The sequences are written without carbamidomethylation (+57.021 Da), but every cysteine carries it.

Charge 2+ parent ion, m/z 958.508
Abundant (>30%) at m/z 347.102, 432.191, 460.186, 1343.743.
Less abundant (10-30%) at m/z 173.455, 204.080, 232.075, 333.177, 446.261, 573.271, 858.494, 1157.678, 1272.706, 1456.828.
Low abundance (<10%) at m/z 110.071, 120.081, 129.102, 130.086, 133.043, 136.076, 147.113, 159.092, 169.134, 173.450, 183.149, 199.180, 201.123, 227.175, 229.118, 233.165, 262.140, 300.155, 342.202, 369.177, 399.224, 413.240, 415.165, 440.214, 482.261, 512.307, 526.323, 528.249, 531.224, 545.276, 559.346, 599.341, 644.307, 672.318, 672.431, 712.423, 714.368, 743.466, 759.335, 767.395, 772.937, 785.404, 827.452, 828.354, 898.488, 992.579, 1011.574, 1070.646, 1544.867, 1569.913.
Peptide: CADIIADSIVDALIIADK 99%
PTMs: only the fixed ones
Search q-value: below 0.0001
Species: Sulfurospirillum multivorans
Neutral mass: 1915.001 Da
Peaks accounted for: 147.11 y1 | 262.14 y2 | 333.18 y3 | 446.26 y4 | 559.35 y5 | 672.43 y6 | 743.47 y7 | 858.49 y8 | 1070.65 y10 | 1157.68 y11 | 1272.71 y12 | 1343.74 y13 | 1456.83 y14 | 1569.91 y15 | 232.08 b2 | 347.10 b3 | 460.19 b4 | 573.27 b5 | 644.31 b6 | 759.34 b7 | 129.10 y1-H2O | 130.09 y1-NH3 | 828.35 b8-H2O | 133.04 a1 | 204.08 a2 | 432.19 a4 | 545.28 a5 | 199.18 int(II-CO) | 201.12 int(SI) | 227.18 int(II) | 229.12 int(DI) | 300.16 int(ADI) | 342.20 int(DII) | 399.22 int(IVDA) | 413.24 int(ADII)

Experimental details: The study's record names Sulfurospirillum multivorans and Sulfurospirillum cavolei NBRC 109482. Sample conditions: material: cells; extract: crude extract, short SDS gel cleanup. Digested with trypsin. The spectra come from Orbitrap Fusion, and fragmentation was by HCD.